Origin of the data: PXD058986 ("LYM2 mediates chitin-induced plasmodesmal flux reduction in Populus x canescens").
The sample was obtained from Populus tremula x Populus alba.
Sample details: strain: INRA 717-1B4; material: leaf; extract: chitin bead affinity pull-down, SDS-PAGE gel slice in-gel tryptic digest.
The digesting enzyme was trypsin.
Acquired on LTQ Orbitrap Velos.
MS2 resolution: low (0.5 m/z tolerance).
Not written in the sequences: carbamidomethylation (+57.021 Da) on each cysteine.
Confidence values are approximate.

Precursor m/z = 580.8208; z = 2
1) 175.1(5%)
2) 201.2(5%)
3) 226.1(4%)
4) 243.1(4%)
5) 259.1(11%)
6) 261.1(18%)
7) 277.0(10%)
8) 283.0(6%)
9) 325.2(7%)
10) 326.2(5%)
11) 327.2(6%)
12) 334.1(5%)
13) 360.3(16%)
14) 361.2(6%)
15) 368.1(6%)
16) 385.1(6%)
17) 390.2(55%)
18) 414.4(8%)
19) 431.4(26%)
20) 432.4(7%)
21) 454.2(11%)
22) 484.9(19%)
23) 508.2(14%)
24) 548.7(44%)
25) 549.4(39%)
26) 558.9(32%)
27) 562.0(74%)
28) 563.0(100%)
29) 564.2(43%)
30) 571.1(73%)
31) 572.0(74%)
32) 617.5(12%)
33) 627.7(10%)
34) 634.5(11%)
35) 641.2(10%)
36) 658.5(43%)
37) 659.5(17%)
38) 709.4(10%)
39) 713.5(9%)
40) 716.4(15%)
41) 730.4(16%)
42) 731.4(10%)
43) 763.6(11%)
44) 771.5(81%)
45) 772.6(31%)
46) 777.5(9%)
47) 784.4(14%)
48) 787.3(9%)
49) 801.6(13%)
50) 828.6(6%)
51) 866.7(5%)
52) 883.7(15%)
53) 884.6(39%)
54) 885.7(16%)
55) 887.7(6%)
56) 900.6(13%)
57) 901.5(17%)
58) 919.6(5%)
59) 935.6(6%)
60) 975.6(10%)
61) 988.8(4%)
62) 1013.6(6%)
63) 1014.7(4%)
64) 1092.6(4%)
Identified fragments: 243.1 y2-H2O | 259.1 b2-H2O | 261.1 y2 | 277.0 b2 | 360.3 y3 | 390.2 b3 | 414.4 y4-NH3 | 431.4 y4 | 432.4 y4 iso1 | 572.0 prec-H2O²⁺ | 617.5 b5 | 658.5 y6 | 659.5 y6 iso1 | 730.4 b6 | 771.5 y7 | 772.6 y7 iso1 | 784.4 b7-NH3 | 866.7 y8-H2O | 884.6 y8 | 885.7 y8 iso1 | 900.6 b8 | 1013.6 y9
Best candidate: M[Oxidation]EILNLAVNK, 99%
Formula: C50H89N13O16S | Monoisotopic mass: 1159.6271 Da | Backbone bonds with an ion: 8 of 9 | Stretches of unproven order: N9-K10